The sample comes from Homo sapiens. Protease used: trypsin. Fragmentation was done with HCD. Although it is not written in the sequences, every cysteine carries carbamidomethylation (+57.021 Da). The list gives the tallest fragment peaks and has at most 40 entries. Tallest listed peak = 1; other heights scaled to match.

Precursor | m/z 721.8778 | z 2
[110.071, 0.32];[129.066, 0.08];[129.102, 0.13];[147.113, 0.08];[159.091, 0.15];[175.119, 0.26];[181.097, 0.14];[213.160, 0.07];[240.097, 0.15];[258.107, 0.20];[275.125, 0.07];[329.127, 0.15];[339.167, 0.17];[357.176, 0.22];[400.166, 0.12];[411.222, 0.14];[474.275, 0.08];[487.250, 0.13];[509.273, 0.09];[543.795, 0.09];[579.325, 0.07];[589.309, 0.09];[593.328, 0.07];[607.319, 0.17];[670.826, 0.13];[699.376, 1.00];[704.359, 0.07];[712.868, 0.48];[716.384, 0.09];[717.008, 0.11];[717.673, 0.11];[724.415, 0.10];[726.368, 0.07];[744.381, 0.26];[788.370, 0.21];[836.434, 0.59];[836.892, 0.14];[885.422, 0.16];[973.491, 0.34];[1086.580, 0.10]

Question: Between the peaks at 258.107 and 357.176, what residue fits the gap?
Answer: The difference is 99.069, which corresponds to valine (V), residue mass 99.068.

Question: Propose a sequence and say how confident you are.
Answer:
1. EQVLHHPQLGER - 0.99

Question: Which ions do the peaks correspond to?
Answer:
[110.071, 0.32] imm. H;[129.066, 0.08] ?;[129.102, 0.13] ?;[147.113, 0.08] ?;[159.091, 0.15] ?;[175.119, 0.26] y1;[181.097, 0.14] ?;[213.160, 0.07] internal VL;[240.097, 0.15] b2-H2O;[258.107, 0.20] b2;[275.125, 0.07] internal HH;[329.127, 0.15] ?;[339.167, 0.17] b3-H2O;[357.176, 0.22] b3;[400.166, 0.12] ?;[411.222, 0.14] ?;[474.275, 0.08] ?;[487.250, 0.13] y8++;[509.273, 0.09] ?;[543.795, 0.09] y9++;[579.325, 0.07] a5;[589.309, 0.09] b5-H2O;[593.328, 0.07] y10++;[607.319, 0.17] b5;[670.826, 0.13] ?;[699.376, 1.00] y6;[704.359, 0.07] ?;[712.868, 0.48] precursor-H2O++;[716.384, 0.09] a6;[717.008, 0.11] ?;[717.673, 0.11] ?;[724.415, 0.10] ?;[726.368, 0.07] b6-H2O;[744.381, 0.26] b6;[788.370, 0.21] ?;[836.434, 0.59] y7;[836.892, 0.14] ?;[885.422, 0.16] ?;[973.491, 0.34] y8;[1086.580, 0.10] y9

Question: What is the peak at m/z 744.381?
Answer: The signal at m/z 744.381 is annotated b6: the first 6 residues (EQVLHH), charge 1+.